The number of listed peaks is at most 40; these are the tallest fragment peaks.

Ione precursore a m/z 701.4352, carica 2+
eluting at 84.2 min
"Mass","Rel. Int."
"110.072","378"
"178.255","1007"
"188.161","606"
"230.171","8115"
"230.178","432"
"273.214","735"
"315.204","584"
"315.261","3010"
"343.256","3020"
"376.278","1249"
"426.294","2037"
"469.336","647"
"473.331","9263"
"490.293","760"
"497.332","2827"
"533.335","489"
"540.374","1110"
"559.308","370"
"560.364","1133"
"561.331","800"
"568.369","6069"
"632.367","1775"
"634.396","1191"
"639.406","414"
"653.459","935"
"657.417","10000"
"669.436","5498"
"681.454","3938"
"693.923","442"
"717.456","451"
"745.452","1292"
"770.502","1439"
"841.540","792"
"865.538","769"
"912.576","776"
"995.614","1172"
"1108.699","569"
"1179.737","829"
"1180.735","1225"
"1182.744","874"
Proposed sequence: [TMT6plex]-LM[Oxidation]AALPSPK[TMT6plex] [99%]
PTMs: a TMT 6/10/11-plex tag on the N-terminus, oxidation on M2 and a TMT 6/10/11-plex tag on K9 | Formula: C58[13C]8H114N12[15N]2O16S | Calculated mass: 1400.8467 Da | Error: +6.5 ppm | Matched intensity: 85% | Bond coverage: 8 of 8 | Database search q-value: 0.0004 | Protein match: Ferredoxin (Dhaf_3310, B8G2H8) | Residues: 136-144 | Neutral mass: 1400.856 Da
Annotation:
y4: 657.417
y2: 473.331
cleaved tag: 230.171
b4-CH4SO: 568.369
parent-CH4SO++: 669.436
b5-CH4SO: 681.454
b1: 343.256
a1: 315.261
b3-CH4SO: 497.332
b2-CH4SO: 426.294
b4: 632.367
y5: 770.502
b5: 745.452
y1: 376.278
y8-CH4SO: 995.614
y3: 560.364
b3: 561.331
y6: 841.540
y7: 912.576
b7-CH4SO: 865.538
b2: 490.293
a3: 533.335
a5: 717.456
y4-H2O: 639.406

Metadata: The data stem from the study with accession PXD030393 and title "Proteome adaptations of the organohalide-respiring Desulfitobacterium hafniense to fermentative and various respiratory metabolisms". Sample source (organism): Desulfitobacterium hafniense DCB-2. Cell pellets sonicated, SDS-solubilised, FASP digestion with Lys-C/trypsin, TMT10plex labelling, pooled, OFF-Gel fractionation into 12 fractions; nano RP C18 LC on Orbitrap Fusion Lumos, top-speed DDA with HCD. Sample conditions: strain: DCB-2; material: cells; extract: OFF-Gel peptide fraction; fraction: 12. The sample was digested using trypsin. Instrument and fragmentation method: Orbitrap Fusion Lumos, HCD.